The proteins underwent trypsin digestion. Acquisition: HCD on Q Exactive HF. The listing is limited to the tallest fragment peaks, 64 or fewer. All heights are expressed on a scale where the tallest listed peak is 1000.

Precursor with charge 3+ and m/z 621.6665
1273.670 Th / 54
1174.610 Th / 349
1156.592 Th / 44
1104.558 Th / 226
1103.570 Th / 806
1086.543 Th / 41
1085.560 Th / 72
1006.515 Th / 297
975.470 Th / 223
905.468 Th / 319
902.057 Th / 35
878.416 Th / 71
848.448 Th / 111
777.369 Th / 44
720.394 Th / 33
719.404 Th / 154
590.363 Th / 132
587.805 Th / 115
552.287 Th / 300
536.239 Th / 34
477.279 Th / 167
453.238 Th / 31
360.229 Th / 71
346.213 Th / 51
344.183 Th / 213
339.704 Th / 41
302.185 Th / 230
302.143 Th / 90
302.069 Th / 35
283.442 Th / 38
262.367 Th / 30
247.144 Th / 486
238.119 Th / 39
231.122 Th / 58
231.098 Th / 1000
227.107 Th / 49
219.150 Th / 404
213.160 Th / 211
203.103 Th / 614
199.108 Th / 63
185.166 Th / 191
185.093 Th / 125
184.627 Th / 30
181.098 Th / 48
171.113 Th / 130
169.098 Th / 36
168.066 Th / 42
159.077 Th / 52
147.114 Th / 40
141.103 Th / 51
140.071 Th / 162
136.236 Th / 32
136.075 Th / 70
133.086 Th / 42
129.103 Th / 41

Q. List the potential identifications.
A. TEIVFVAPTGEEISSRK
ID confidence: near certain, 99%

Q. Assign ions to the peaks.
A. 231.098: b2, 1103.570: y10, 203.103: a2, 247.144: int. VF, 219.150: int. VF-CO, 1174.610: y11, 905.468: y8, 552.287: y10++, 1006.515: y9, 344.183: b3, 213.160: int. IV, 185.166: int. IV-CO, 477.279: y4, 719.404: y6, 590.363: y5, 171.113: int. VA, 587.805: y11++, 848.448: y7, 1085.560: y10-H2O, 360.229: int. IVF, 199.108: int. PT, 1273.670: y12, 159.077: int. TG, 141.103: int. AP-CO, 346.213: int. VFV, 181.098: int. PT-H2O, 1156.592: y11-H2O, 129.103: y1-H2O, 1086.543: y10-NH3, 147.114: y1, 169.098: int. AP, 453.238: y8++